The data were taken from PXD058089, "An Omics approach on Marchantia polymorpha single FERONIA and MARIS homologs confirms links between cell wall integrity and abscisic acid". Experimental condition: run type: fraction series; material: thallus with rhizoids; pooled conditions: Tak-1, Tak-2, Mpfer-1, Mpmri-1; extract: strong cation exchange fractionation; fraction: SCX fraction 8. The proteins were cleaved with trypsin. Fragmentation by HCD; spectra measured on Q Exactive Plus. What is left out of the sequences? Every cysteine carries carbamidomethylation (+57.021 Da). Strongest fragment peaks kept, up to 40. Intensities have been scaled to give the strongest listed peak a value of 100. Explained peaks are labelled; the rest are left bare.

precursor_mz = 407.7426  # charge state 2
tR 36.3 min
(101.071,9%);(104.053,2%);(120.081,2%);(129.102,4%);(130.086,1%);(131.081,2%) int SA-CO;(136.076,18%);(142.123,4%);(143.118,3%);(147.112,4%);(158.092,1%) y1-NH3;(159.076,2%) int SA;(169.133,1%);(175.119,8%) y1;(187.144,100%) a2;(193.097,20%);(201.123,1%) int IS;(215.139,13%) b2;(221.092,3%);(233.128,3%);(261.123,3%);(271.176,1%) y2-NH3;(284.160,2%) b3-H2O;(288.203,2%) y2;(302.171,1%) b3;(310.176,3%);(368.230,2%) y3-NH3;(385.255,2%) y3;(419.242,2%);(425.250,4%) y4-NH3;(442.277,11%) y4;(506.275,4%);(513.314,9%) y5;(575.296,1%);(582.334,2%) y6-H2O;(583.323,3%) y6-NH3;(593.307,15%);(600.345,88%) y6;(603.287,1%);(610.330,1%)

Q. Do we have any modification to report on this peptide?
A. No reportable modification.

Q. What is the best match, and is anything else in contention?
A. TISAGPLR
ID confidence: 99%

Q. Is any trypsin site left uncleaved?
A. No site was missed.

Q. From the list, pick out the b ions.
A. b2 and b3.